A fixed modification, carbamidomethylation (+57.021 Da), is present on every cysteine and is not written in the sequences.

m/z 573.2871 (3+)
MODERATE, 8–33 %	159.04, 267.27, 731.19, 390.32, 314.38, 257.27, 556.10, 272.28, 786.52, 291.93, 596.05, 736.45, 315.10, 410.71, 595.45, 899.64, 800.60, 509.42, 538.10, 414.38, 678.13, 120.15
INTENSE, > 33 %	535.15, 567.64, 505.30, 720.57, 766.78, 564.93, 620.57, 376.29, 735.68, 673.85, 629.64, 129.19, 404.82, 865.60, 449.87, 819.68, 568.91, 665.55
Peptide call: DAADERGLAVSKDQSR, firm
Mods: none; Chemical formula: C68H116N24O28; Calculated monoisotopic mass: 1716.8391 Da; Error: +0.2 ppm; Intensity explained: 34%; Cleavages seen: 7 of 15; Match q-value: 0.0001; Measured neutral mass: 1716.839 Da
Fragment assignments:
159.04	a2
390.32	y3
410.71	y7²⁺
505.30	y4
567.64	prec-H2O³⁺
673.85	y12²⁺
720.57	y6
731.19	y13²⁺
766.78	y14²⁺
819.68	y7
899.64	b9

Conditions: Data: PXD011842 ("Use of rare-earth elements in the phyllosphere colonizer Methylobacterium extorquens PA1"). Taxon: Methylorubrum extorquens PA1. Recorded for this sample: strain: PA1; material: bacterial cells. Proteins were subjected to digestion with trypsin. Note that the data were acquired on Orbitrap Fusion with HCD fragmentation. Fragment m/z values are accurate only to about 0.5.